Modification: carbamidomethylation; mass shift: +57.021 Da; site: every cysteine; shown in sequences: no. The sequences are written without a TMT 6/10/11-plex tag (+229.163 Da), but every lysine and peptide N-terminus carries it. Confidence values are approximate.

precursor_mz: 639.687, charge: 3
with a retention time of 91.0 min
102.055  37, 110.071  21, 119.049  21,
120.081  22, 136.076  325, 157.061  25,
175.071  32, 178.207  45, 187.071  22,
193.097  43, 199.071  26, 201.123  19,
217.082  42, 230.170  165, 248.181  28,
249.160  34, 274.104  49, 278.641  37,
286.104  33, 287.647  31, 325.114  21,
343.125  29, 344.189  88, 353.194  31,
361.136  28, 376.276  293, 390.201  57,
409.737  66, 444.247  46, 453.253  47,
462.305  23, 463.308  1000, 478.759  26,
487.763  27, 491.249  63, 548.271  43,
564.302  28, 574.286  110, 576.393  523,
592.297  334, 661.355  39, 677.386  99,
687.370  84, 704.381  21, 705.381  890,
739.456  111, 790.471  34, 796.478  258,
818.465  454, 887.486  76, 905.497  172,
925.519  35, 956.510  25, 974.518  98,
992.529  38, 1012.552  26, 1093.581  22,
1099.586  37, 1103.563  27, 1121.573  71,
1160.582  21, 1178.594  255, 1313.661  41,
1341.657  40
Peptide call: CTTLISSEGYISK - 99%
Modifications: only the fixed ones; Backbone bonds with an ion: 12 of 12; From protein: Polymeric immunoglobulin receptor (PIGR, A0ABI7W8F2); Taxon: Felis catus
Assigned peaks: 102.055 (imm. E), 136.076 (imm. Y), 157.061 (internal SS-H2O), 175.071 (internal SS), 187.071 (internal EG), 199.071 (internal SE-H2O), 201.123 (internal IS), 217.082 (internal SE), 230.170 (cleaved tag), 274.104 (internal SEG), 361.136 (internal SSEG), 376.276 (y_1), 390.201 (b_1), 463.308 (y_2), 491.249 (b_2), 564.302 (a_3), 574.286 (b_3-H2O), 576.393 (y_3), 592.297 (b_3), 677.386 (a_4), 687.370 (b_4-H2O), 705.381 (b_4), 739.456 (y_4), 790.471 (a_5), 796.478 (y_5), 818.465 (b_5), 887.486 (b_6-H2O), 905.497 (b_6), 925.519 (y_6), 974.518 (b_7-H2O), 992.529 (b_7), 1012.552 (y_7), 1093.581 (a_8), 1099.586 (y_8), 1103.563 (b_8-H2O), 1121.573 (b_8), 1160.582 (b_9-H2O), 1178.594 (b_9), 1313.661 (a_10), 1341.657 (b_10)

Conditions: This one is from Felis catus. The peptides result from digestion with trypsin. Instrument = Orbitrap Fusion Lumos.